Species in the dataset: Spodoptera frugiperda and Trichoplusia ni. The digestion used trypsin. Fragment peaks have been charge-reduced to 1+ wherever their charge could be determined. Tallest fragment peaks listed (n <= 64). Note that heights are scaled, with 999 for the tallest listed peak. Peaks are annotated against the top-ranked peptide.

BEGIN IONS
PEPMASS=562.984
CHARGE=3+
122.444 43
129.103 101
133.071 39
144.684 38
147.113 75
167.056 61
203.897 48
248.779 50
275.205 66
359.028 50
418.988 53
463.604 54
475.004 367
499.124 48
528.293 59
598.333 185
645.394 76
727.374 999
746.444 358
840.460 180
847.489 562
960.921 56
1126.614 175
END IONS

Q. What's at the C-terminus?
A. Lysine, i.e. K.

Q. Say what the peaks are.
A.
y1+ +K	147.113
y2+ +K	275.205
y5+ +EQI	645.394
y6+ +T	746.444
y7+ +T	847.489
b5+	598.333
b6+ +E	727.374
b7+ +I	840.460
y1-H2O+	129.103

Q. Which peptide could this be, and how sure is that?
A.
* IRQEAEITTEQIKK, probability 99%

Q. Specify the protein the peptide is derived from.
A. Ankyrin-1-like isoform X1 (LOC113497879, A0A7E5VYS0, Trichoplusia ni), residues 2330 to 2343.

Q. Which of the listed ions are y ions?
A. y1, y2, y5, y6 and y7.